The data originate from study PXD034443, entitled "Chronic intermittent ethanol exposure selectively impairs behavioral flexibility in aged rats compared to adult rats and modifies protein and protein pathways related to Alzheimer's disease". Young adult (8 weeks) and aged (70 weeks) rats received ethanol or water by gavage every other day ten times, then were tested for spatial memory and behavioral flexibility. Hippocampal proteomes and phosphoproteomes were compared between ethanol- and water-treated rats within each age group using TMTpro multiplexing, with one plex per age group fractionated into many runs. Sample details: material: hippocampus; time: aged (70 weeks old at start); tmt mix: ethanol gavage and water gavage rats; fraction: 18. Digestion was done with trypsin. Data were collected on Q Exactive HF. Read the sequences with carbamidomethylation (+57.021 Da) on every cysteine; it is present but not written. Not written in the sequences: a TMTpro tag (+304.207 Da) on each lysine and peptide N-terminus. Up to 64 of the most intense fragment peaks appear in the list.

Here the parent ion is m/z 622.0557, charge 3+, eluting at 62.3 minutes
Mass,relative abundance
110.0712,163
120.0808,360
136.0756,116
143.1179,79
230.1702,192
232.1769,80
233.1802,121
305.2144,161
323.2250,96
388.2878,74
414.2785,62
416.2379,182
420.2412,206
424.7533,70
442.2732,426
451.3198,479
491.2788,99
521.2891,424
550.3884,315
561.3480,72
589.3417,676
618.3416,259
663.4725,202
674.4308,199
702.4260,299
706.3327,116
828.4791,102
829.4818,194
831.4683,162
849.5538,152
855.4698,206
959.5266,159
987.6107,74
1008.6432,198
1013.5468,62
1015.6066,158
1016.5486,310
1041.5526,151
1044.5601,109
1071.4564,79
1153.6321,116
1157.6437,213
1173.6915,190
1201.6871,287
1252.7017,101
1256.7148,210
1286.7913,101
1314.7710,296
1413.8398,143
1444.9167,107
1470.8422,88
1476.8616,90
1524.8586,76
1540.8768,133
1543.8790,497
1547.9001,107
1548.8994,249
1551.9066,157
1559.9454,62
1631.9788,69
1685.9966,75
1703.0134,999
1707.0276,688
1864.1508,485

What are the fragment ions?
Y immonium at 136.0756 | cleaved tag at 305.2144 | b1 at 420.2412 | y1 at 451.3198 | y2 at 550.3884 | y3 at 663.4725 | y4 at 849.5538 | a3 at 987.6107 | b3 at 1015.6066 | a4 at 1173.6915 | b4 at 1201.6871 | b5 at 1314.7710 | b6 at 1413.8398 | y6 at 1444.9167 | prec at 1864.1508

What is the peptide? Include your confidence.
DKYWLVK 99%

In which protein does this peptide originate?
Procathepsin L (Ctsl, P07154), residues 293 to 299.

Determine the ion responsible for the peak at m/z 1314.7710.
The signal at m/z 1314.7710 is annotated b5: the first 5 residues (DKYWL), charge 1+.

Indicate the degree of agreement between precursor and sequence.
The error is +0.7 ppm, given a calculated m/z of 622.0553.